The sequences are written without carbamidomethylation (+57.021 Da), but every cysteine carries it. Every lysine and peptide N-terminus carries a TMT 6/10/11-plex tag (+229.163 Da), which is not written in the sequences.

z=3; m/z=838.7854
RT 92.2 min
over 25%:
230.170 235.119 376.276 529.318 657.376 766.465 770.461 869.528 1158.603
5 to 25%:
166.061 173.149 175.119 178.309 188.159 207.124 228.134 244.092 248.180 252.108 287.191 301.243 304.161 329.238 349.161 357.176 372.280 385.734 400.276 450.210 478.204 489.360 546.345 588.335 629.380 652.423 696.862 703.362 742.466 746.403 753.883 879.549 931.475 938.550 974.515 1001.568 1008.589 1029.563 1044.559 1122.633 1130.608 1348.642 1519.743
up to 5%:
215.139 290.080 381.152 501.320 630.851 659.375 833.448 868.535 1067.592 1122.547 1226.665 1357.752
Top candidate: GLEQIVCEPHNEINYLK, confident
Mods: only the fixed ones | Formula: C106[13C]8H182N26[15N]2O33S | Calculated mass: 2513.3354 Da | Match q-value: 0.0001 | Observed mass: 2513.334 Da
Fragment annotation: y1+ (376.276); y2+ (489.360); y3+ (652.423); y4+ (766.465); y5+ (879.549); y6+ (1008.589); y7+ (1122.633); b1+ (287.191); b2+ (400.276); b3+ (529.318); b4+ (657.376); b5+ (770.461); b6+ (869.528); b7+ (1029.563); b8+ (1158.603); b10++ (696.862); b11++ (753.883); a2+ (372.280); a3+ (501.320); a4+ (629.380); a5+ (742.466); a7+ (1001.568); a8+ (1130.608); int(PH-CO) (207.124); int(IN) (228.134); int(PH) (235.119); int(NE) (244.092); int(HN) (252.108); int(CE) (290.080); int(PHN) (349.161); int(NEI) (357.176); int(HNE) (381.152); int(EPHN) (478.204); intact tag (230.170)

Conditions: Organism of origin: Mus musculus. Recorded for this sample: material: jejunal tissue. The proteins were cleaved with trypsin. Spectra from Orbitrap Fusion Lumos, fragmentation method HCD.